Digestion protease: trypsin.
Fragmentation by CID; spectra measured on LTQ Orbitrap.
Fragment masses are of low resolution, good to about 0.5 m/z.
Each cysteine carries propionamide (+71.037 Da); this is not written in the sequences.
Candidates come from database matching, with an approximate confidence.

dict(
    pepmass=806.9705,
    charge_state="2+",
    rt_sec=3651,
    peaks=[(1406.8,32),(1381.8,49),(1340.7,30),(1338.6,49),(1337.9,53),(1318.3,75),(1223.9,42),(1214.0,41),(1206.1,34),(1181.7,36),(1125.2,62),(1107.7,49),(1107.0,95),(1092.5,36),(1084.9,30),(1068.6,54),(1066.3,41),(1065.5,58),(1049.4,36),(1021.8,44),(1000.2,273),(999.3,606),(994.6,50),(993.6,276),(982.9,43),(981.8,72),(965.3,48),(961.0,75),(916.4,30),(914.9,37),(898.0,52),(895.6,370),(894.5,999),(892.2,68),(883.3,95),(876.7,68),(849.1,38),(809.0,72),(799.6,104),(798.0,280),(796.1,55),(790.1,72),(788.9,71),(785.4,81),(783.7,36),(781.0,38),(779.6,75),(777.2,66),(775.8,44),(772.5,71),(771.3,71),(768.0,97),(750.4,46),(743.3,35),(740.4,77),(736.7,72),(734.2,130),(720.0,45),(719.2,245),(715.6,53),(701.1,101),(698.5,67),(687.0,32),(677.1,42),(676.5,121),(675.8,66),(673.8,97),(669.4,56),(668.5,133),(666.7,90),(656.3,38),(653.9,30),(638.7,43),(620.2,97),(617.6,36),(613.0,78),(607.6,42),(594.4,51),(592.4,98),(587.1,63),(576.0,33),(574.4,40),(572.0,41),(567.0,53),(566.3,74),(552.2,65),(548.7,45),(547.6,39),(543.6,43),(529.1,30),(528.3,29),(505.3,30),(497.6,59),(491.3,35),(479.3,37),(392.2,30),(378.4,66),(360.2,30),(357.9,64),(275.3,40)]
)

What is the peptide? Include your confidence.
#1 FDDEIVPVPVKVKK (prob. 99%)

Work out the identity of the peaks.
- y8, 894.5
- y8 iso1, 895.6
- parent-H2O++, 798.0
- y9, 993.6
- b6, 719.2
- b13++, 734.2
- b6-H2O, 701.1
- a5, 592.4
- b5, 620.2
- y10, 1107.0
- y12-H2O++, 666.7
- y6, 698.5
- y9 iso1, 994.6
- y2, 275.3

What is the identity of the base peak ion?
The ion y8 gives the peak at m/z 894.5; it corresponds to the last 8 residues (PVPVKVKK), charge 1+.

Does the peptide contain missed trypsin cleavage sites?
Yes: after K11 and K13 (2 in all).